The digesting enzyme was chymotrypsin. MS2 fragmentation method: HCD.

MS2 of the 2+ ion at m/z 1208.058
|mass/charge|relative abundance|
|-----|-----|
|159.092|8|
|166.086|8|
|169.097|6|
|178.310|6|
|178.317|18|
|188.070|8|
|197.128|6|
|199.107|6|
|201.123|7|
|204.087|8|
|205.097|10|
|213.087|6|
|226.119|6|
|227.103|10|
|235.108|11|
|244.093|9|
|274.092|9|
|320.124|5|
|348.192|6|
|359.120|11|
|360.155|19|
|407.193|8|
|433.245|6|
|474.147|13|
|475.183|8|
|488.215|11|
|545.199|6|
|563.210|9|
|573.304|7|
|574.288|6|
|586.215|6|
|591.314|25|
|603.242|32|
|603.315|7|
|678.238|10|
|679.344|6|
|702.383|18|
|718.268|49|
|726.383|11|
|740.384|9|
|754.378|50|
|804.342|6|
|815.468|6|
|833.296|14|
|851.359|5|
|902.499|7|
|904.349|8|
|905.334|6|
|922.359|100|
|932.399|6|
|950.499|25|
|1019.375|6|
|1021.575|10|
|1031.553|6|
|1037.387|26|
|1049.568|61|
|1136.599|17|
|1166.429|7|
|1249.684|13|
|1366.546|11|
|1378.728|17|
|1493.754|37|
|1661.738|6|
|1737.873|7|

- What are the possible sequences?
  SFIKDYPVVSIEDPFDQDDW - confident

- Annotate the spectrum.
  159.092	Imm-W
197.128	int PV
201.123	int SI
205.097	y1
213.087	int DP
235.108	b2
244.093	int DQ
320.124	y2
348.192	b3
359.120	int DQD
360.155	int DPF
407.193	int KDY
474.147	int DQDD
475.183	int DPFD
488.215	int PFDQ
545.199	y4-H2O
563.210	y4
573.304	b5-H2O
574.288	b5-NH3
591.314	b5
603.242	int PFDQD
678.238	y5
718.268	int PFDQDD
726.383	a6
754.378	b6
904.349	y7-H2O
905.334	y7-NH3
922.359	y7
950.499	b8
1019.375	y8-H2O
1021.575	a9
1031.553	b9-H2O
1037.387	y8
1049.568	b9
1136.599	b10
1166.429	y9
1249.684	b11
1366.546	y11
1378.728	b12
1493.754	b13
1661.738	y14
1737.873	b15

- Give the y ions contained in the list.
  y1, y2, y4, y5, y7, y8, y9, y11 and y14.

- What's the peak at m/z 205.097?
  The peak at m/z 205.097 is y1: the last residue (W), charge 1+.